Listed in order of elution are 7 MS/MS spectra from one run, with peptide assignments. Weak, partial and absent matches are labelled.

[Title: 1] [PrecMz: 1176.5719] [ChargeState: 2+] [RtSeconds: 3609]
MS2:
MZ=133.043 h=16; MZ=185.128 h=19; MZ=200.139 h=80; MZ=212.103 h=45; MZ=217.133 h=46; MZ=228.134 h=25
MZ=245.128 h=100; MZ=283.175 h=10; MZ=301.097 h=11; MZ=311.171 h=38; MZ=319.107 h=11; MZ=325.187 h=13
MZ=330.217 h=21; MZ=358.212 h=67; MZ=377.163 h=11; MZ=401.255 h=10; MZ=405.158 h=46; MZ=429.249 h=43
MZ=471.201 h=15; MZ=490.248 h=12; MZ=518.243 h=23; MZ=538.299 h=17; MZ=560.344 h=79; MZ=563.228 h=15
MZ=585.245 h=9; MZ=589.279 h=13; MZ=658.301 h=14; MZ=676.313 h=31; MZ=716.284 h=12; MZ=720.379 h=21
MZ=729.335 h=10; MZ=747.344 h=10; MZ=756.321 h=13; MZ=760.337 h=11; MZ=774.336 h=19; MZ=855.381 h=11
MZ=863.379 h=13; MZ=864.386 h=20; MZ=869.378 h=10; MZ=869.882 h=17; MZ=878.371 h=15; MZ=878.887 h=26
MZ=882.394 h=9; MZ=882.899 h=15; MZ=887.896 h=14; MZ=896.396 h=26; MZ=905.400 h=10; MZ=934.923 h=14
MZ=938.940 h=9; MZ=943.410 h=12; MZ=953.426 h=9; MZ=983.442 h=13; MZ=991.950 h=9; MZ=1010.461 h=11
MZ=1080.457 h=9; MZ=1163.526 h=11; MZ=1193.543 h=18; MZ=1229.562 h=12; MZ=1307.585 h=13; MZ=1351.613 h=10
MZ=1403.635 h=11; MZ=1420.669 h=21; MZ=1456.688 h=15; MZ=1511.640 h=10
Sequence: NLPNVC(+57.02)NMK(+162.05)QIGTC(+57.02)PFIAI
Confidence: toss-up
Peak labels: 133.04 -> imm. C(cam), 185.13 -> y2-H2O, 200.14 -> a2, 228.13 -> b2, 301.10 -> GTC(+57.02)-H2O internal, 311.17 -> PNV internal, 319.11 -> GTC(+57.02) internal, 325.19 -> b3, 358.21 -> PFI internal, 405.16 -> C(+57.02)PF internal, 429.25 -> PFIA internal, 471.20 -> PNVC(+57.02) internal, 518.24 -> C(+57.02)PFI internal, 538.30 -> b5, 560.34 -> y5, 585.25 -> PNVC(+57.02)N internal, 716.28 -> PNVC(+57.02)NM internal, 720.38 -> y6, 729.34 -> b11-NH3²⁺, 887.90 -> b14-H2O²⁺, 943.41 -> b8, 1010.46 -> b16-NH3²⁺, 1456.69 -> b11-H2O

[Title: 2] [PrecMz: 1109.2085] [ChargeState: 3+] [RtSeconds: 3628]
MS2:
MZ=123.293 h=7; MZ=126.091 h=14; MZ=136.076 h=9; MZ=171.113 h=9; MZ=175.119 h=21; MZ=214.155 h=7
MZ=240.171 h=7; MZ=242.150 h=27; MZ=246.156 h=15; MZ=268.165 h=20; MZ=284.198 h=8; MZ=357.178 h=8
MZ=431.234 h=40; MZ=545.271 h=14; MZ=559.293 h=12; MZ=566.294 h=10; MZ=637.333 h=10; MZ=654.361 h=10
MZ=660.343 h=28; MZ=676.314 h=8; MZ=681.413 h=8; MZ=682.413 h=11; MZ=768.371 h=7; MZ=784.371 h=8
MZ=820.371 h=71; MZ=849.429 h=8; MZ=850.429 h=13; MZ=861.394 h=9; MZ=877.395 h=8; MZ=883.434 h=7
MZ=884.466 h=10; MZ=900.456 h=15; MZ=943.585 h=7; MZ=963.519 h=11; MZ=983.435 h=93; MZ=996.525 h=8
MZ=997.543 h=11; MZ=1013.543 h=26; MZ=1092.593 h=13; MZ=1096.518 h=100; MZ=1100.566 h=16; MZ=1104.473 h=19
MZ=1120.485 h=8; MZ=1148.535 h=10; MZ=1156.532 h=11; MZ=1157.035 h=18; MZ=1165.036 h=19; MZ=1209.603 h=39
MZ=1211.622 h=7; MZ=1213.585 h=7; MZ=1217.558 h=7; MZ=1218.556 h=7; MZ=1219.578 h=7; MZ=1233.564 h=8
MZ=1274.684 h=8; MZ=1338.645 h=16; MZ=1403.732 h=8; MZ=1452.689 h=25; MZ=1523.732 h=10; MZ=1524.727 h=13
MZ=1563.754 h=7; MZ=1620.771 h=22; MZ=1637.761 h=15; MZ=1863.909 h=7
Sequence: GILQGNAMVLPK(+58.01)YNMNANEILYC(+57.02)TQGQAR
Confidence: likely
Peak labels: 136.08 -> imm. Y, 171.11 -> b2, 175.12 -> y1, 214.16 -> LQ-CO internal, 242.15 -> LQ internal, 246.16 -> y2, 284.20 -> b3, 357.18 -> NEI internal, 431.23 -> y4, 559.29 -> y5, 566.29 -> b6-NH3, 637.33 -> b7-NH3, 654.36 -> b7, 660.34 -> y6, 768.37 -> b8-NH3, 820.37 -> y7, 884.47 -> b9, 983.44 -> y8, 997.54 -> b10, 1096.52 -> y9, 1156.53 -> y19-NH3²⁺, 1157.04 -> y19-NH3²⁺ 13C, 1165.04 -> y19²⁺, 1209.60 -> y10, 1338.65 -> y11, 1452.69 -> y12, 1523.73 -> y13, 1524.73 -> y13 13C, 1637.76 -> y14

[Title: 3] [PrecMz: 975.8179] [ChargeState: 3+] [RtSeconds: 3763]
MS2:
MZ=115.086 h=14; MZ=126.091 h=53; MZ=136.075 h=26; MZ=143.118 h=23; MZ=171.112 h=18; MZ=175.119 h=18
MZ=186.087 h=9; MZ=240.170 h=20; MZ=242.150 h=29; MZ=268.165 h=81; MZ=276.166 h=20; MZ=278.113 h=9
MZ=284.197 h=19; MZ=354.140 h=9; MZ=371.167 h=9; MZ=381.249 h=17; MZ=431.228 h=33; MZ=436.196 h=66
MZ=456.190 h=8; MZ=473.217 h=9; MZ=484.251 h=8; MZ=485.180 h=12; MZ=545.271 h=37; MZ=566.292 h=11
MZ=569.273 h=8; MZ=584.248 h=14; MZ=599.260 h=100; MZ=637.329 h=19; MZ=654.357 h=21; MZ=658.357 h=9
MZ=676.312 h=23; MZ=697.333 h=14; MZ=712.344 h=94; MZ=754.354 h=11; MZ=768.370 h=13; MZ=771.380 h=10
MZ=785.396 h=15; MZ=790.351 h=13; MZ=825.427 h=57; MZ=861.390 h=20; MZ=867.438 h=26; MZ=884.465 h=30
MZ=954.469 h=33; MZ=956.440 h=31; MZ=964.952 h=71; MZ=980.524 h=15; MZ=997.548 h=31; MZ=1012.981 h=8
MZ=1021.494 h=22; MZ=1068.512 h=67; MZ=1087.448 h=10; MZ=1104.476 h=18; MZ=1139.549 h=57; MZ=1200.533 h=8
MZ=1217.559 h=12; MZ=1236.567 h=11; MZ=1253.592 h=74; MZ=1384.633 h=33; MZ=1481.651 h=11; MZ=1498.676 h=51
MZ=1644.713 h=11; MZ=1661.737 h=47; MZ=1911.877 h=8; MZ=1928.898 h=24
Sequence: GIIQGNAMVLPK(+42.01)YNMNANEILYC(+57.02)TR
Confidence: very likely
Molecular formula: C127H205N35O38S3; Precursor mass error: -1.0 ppm; Explained intensity: 88%; Residues whose order the peaks leave open: G1-I2, Q4-A7, P11-K12
Peak labels: 126.09 -> imm. K(ac)-NH3, 136.08 -> imm. Y, 143.12 -> a2, 171.11 -> b2, 175.12 -> y1, 186.09 -> QG internal, 240.17 -> PK(+42.01)-CO internal, 242.15 -> IQ internal, 268.17 -> PK(+42.01) internal, 276.17 -> y2, 278.11 -> YN internal, 284.20 -> b3, 371.17 -> QGNA internal, 381.25 -> LPK(+42.01) internal, 431.23 -> PK(+42.01)Y internal, 436.20 -> y3, 545.27 -> PK(+42.01)YN internal, 566.29 -> b6-NH3, 599.26 -> y4, 637.33 -> b7-NH3, 654.36 -> b7, 676.31 -> PK(+42.01)YNM internal, 712.34 -> y5, 768.37 -> b8-NH3, 785.40 -> b8, 790.35 -> PK(+42.01)YNMN internal, 825.43 -> y6, 867.44 -> b9-NH3, 884.47 -> b9, 954.47 -> y7, 956.44 -> y15-NH3²⁺, 964.95 -> y15²⁺, 980.52 -> b10-NH3, 997.55 -> b10, 1012.98 -> y16-NH3²⁺, 1021.49 -> y16²⁺, 1068.51 -> y8, 1139.55 -> y9, 1236.57 -> y10-NH3, 1253.59 -> y10, 1384.63 -> y11, 1481.65 -> y12-NH3, 1498.68 -> y12, 1644.71 -> y13-NH3, 1661.74 -> y13, 1911.88 -> y15-NH3, 1928.90 -> y15

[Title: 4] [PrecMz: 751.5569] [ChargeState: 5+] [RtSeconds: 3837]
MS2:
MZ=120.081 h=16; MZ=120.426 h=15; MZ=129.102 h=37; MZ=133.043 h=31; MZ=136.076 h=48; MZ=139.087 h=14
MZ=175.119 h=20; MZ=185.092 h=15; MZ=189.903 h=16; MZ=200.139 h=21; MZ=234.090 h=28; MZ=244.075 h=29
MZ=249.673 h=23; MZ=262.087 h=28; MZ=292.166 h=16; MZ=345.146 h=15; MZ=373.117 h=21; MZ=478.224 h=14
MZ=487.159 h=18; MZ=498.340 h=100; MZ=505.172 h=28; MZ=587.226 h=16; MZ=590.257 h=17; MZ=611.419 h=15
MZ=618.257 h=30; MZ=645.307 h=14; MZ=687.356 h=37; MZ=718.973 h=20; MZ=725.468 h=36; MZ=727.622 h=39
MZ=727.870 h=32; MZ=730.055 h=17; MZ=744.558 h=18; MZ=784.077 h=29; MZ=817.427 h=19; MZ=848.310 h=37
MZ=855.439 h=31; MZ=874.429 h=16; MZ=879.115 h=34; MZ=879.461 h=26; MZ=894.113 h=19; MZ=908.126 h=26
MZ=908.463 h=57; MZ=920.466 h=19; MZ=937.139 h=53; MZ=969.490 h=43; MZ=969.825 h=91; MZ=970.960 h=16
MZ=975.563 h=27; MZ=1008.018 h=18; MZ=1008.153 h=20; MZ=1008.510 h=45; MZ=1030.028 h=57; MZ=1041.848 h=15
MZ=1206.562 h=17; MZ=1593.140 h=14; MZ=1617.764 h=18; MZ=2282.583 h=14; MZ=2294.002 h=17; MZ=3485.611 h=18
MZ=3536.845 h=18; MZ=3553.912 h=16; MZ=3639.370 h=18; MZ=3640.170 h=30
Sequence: unidentified

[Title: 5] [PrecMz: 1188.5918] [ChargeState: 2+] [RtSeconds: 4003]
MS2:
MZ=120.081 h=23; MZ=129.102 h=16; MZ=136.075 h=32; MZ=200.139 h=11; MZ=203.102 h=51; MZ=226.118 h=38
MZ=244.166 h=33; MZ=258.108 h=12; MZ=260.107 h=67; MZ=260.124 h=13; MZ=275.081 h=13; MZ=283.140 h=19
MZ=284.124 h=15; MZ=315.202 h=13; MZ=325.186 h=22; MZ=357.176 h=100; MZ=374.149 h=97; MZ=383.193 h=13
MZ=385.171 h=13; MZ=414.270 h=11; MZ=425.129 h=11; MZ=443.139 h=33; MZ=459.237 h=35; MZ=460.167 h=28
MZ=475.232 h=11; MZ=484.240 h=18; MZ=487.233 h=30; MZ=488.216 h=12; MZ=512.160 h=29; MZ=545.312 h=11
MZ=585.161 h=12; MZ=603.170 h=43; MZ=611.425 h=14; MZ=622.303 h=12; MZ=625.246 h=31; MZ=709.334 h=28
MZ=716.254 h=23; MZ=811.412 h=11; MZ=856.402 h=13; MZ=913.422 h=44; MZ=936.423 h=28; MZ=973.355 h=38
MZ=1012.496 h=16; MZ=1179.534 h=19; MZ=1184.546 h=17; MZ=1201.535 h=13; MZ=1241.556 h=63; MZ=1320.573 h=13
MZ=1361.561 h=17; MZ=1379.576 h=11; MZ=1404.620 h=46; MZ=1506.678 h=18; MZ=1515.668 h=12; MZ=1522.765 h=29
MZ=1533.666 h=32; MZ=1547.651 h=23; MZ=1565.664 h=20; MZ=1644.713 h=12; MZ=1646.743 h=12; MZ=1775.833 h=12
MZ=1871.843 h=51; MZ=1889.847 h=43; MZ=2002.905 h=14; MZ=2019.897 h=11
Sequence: TPADVIEQPDAYAFVVDMPGIK
Confidence: toss-up
Peak labels: 120.08 -> imm. F, 129.10 -> y1-H2O, 136.08 -> imm. Y, 357.18 -> a4, 385.17 -> b4, 414.27 -> y4, 484.24 -> b5, 545.31 -> y5, 1522.77 -> y14

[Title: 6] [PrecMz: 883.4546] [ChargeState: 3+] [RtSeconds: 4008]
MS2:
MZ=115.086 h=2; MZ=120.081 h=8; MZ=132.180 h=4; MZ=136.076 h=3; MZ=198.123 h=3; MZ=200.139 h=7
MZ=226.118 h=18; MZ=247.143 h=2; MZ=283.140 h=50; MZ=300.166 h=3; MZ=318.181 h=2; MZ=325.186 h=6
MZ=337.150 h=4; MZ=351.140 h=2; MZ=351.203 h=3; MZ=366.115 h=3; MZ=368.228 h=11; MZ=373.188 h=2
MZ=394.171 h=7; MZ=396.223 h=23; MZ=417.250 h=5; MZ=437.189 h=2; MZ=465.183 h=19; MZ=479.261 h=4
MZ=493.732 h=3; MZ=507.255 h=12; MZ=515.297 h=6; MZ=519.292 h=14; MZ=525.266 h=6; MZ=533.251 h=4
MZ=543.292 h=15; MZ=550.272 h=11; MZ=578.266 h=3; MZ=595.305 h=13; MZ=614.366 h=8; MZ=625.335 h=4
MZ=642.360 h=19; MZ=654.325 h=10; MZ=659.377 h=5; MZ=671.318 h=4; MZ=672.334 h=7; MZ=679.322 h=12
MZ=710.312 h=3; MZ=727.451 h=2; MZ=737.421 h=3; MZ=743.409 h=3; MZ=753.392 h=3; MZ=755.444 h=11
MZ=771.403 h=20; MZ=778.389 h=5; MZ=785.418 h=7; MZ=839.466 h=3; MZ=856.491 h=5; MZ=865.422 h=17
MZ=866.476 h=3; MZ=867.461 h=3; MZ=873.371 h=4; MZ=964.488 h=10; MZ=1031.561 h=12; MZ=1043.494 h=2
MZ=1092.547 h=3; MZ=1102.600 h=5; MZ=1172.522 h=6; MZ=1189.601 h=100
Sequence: HATGDEVYLADLFLAPQIYGAINR isolated at M+1
Confidence: toss-up
Peak labels: 120.08 -> imm. F, 136.08 -> imm. Y, 437.19 -> b8²⁺, 493.73 -> b9²⁺, 543.29 -> y10-NH3²⁺, 710.31 -> b7, 873.37 -> b8, 1031.56 -> y9, 1102.60 -> y10, 1172.52 -> b11

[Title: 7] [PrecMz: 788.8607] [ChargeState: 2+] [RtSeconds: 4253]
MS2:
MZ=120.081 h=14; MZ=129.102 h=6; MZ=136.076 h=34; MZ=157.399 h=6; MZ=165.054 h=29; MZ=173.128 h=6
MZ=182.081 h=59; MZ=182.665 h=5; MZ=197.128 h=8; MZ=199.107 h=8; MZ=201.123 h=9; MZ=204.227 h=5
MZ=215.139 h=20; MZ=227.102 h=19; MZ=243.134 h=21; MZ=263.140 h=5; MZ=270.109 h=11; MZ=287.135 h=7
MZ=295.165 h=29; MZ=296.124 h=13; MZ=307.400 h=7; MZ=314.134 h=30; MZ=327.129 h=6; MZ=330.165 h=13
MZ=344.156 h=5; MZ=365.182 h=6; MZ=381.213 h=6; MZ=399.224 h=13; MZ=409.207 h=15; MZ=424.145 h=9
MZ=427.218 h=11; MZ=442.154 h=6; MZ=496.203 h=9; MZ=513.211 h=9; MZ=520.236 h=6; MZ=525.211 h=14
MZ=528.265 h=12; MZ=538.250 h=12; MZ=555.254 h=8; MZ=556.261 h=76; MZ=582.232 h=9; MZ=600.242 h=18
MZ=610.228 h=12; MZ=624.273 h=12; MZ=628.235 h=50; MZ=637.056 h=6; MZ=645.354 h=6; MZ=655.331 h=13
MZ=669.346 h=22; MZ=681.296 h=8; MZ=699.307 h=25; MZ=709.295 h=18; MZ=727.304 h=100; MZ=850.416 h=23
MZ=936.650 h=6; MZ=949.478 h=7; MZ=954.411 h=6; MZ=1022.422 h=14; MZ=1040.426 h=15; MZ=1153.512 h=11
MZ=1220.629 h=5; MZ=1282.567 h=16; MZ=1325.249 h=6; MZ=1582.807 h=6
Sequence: DGPDGWVPESIEIY
Confidence: near certain
Molecular formula: C72H101N15O25; Precursor mass error: -1.6 ppm; Explained intensity: 72%; Residues whose order the peaks leave open: D1-P3, D4-G5, P8-S10
Peak labels: 136.08 -> imm. Y, 173.13 -> SI-CO internal, 182.08 -> y1, 197.13 -> VP internal, 199.11 -> PE-CO internal, 201.12 -> SI internal, 215.14 -> IE-CO internal, 227.10 -> PE internal, 243.13 -> IE internal, 270.11 -> b3, 295.17 -> y2, 296.12 -> PES-H2O internal, 314.13 -> PES internal, 327.13 -> GPDG internal, 330.17 -> ESI internal, 424.15 -> b5-H2O, 427.22 -> PESI internal, 442.15 -> b5, 555.25 -> PDGWV internal, 556.26 -> PESIE internal, 600.24 -> a6, 610.23 -> b6-H2O, 628.24 -> b6, 669.35 -> PESIEI internal, 699.31 -> a7, 709.30 -> b7-H2O, 727.30 -> b7, 850.42 -> y7, 949.48 -> y8, 1022.42 -> b10-H2O, 1040.43 -> b10, 1153.51 -> b11, 1282.57 -> b12

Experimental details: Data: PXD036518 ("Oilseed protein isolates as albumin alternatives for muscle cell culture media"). Conditions of this sample: organism: Brassica napus; material: rapeseed protein isolate; extract: alkaline extraction, acid precipitation, soluble at pH 7.2, ultrafiltration 3 kDa. Proteolysis: trypsin. Peptides were fragmented with HCD and the spectra were recorded on Orbitrap Exploris 480.